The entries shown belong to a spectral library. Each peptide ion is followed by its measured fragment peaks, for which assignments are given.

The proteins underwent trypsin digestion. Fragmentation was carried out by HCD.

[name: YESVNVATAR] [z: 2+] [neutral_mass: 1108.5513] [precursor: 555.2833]
mz & Abundance & annotation \\
102.055 & 40 & imm(E) \\
110.071 & 33 &  \\
119.049 & 22 &  \\
129.102 & 14 &  \\
136.076 & 1000 & imm(Y) \\
141.102 & 12 &  \\
147.044 & 22 &  \\
158.093 & 12 & y1-NH3 \\
159.113 & 82 & int SV-CO \\
175.119 & 86 & y1 \\
185.165 & 15 &  \\
186.124 & 25 & int VN-CO \\
187.108 & 33 & int SV \\
199.072 & 14 &  \\
202.086 & 75 &  \\
214.119 & 28 & int VN \\
220.098 & 13 &  \\
227.267 & 19 &  \\
227.282 & 39 &  \\
229.129 & 23 & y2-NH3 \\
233.093 & 22 &  \\
246.157 & 26 & y2 \\
247.108 & 22 &  \\
252.135 & 14 &  \\
265.119 & 526 & a2 \\
283.141 & 12 & int SVN-H2O \\
293.113 & 259 & b2 \\
298.140 & 16 &  \\
301.151 & 34 & int SVN \\
330.177 & 22 & y3-NH3 \\
344.124 & 19 &  \\
345.108 & 13 &  \\
347.204 & 70 & y3 \\
362.135 & 133 & b3-H2O \\
372.224 & 11 &  \\
380.145 & 91 & b3 \\
400.223 & 24 & int SVNV \\
401.215 & 22 & y4-NH3 \\
412.185 & 14 &  \\
418.241 & 213 & y4 \\
433.208 & 24 &  \\
461.206 & 17 & b4-H2O \\
517.310 & 130 & y5 \\
576.227 & 13 & b5-NH3 \\
613.337 & 10 & y6-H2O \\
614.324 & 51 & y6-NH3 \\
631.353 & 458 & y6 \\
642.321 & 23 &  \\
713.398 & 10 & y7-NH3 \\
730.345 & 15 &  \\
730.421 & 164 & y7 \\
730.495 & 15 &  \\
799.441 & 28 & y8-H2O \\
800.427 & 20 & y8-NH3 \\
817.453 & 869 & y8 \\
928.486 & 68 & y9-H2O \\
929.476 & 16 & y9-NH3 \\
946.496 & 189 & y9 \\
957.458 & 13 &  \\
1151.515 & 13 &  \\
Assignment confidence: high, 99%